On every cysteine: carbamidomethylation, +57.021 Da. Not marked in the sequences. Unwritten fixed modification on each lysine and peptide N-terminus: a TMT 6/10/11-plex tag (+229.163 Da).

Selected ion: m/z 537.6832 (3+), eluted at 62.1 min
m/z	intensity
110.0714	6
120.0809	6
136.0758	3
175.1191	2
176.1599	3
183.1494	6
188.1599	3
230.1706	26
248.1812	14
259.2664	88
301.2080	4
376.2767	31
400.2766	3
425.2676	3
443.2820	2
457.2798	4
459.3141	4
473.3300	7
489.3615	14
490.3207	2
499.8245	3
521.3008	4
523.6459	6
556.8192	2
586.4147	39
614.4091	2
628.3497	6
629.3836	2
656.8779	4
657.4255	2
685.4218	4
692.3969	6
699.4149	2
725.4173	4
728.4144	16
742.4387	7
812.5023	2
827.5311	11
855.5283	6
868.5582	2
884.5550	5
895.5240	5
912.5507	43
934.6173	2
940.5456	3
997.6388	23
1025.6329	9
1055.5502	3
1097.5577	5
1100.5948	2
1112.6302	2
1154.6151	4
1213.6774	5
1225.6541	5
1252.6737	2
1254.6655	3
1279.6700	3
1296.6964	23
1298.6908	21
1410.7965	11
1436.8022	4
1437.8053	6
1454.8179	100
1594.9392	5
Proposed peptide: RVAEGLGLPIK
Confidence: 99%
Precursor error: -0.5 ppm; Intensity explained: 35%; Cleavages seen: 7 of 10; Protein: Vegetative catalase (katA, P26901); Residues: 470-480; Species: Bacillus subtilis; Neutral mass: 1610.028 Da
Fragment ions: 230.1706 -> whole tag | 376.2767 -> y1 | 489.3615 -> y2 | 586.4147 -> y3 | 657.4255 -> a4 | 685.4218 -> b4 | 725.4173 -> b5-NH3 | 742.4387 -> b5 | 827.5311 -> a6 | 855.5283 -> b6 | 884.5550 -> a7 | 895.5240 -> b7-NH3 | 912.5507 -> b7 | 997.6388 -> a8 | 1025.6329 -> b8

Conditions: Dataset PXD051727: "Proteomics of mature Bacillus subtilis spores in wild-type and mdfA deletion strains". Taxonomy: Bacillus subtilis PY79. Recorded for this sample: strain: PY79; material: mature spores; extract: high pH reversed-phase peptide fraction; fraction: 7. Protein cleavage by trypsin. The experiment used Orbitrap Fusion as its mass spectrometer.